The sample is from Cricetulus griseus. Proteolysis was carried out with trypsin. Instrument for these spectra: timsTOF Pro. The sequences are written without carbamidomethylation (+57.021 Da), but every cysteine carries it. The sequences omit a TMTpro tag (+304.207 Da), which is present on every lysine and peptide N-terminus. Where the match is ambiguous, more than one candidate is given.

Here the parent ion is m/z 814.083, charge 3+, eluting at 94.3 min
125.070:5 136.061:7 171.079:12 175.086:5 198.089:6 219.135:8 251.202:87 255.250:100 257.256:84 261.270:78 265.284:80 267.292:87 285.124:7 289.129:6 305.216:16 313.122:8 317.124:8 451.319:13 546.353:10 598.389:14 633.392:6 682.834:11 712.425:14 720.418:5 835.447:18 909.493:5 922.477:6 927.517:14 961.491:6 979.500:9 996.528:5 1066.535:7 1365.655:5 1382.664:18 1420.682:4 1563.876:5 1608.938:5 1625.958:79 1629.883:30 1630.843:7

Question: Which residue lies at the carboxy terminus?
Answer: K, lysine.

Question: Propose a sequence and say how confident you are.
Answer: LGASSDSGSTNTMNTNFK - 99%

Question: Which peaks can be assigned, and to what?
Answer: b(6) 835.45, b(12) 1382.66, intact tag 305.22, y(3) 712.43, y(2) 598.39, y(5) 927.52, y(1) 451.32, b(3) 546.35, b(8) 979.50, b(9) 1066.54, b(4) 633.39, b(8)-H2O 961.49, b(7) 922.48, b(12)-NH3 1365.66, b(5) 720.42

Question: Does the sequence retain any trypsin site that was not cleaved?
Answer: Zero.

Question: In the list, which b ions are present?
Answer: b3, b4, b5, b6, b7, b8, b9 and b12.

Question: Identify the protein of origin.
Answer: Nuclear pore complex protein Nup153 (Nup153, A0A8C2MQX2), residues 924 to 941 (shared; other genes: 1).